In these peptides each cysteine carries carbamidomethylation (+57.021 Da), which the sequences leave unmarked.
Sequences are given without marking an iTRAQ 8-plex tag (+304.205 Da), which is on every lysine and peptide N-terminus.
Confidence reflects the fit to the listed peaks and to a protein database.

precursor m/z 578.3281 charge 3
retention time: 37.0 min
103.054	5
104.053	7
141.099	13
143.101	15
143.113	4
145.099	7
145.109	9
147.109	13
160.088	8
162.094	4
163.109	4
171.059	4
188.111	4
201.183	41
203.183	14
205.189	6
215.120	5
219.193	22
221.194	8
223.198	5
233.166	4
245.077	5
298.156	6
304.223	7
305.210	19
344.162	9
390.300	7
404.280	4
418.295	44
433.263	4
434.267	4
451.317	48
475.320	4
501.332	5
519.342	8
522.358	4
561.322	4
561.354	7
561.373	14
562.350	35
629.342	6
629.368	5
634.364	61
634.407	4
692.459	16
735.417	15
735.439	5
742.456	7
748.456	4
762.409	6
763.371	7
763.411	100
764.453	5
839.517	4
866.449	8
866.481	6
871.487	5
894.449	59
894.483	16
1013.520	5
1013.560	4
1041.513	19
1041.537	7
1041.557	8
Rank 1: LTDEMFLQK (confidence 99%)
Formula: C64[13C]14H129N17[15N]2O22S
Theoretical neutral mass: 1731.9691 Da
Share of listed intensity explained: 56%
Neutral mass: 1731.962 Da
Residues the ladder does not order: L7-Q8
Ion assignments: 451.317 (y1 +K); 692.459 (y3 +LQ); 839.517 (y4 +F); 418.295 (b1 +L); 519.342 (b2 +T); 634.364 (b3 +D); 763.411 (b4 +E); 894.449 (b5 +M); 1041.513 (b6 +F); 562.350 (y2-NH3); 501.332 (b2-H2O); 390.300 (a1); 735.417 (a4); 1013.520 (a6); 245.077 (int. DE); 104.053 (immonium M); 305.210 (cleaved tag)

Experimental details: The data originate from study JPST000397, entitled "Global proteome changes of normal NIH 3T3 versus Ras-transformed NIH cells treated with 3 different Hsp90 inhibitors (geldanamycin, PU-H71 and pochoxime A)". The sample is from Mus musculus. Sample conditions: material: cultured fibroblast cells; time: 24 h treatment; medium: DMEM with 10% fetal bovine serum; mixed in run: normal NIH-3T3 and Ras-transformed NIH-3T3 cells treated with vehicle (DMSO), geldanamycin, PU-H71 or pochoxime A. Proteins were proteolysed with trypsin. Instrument for these spectra: TripleTOF 5600.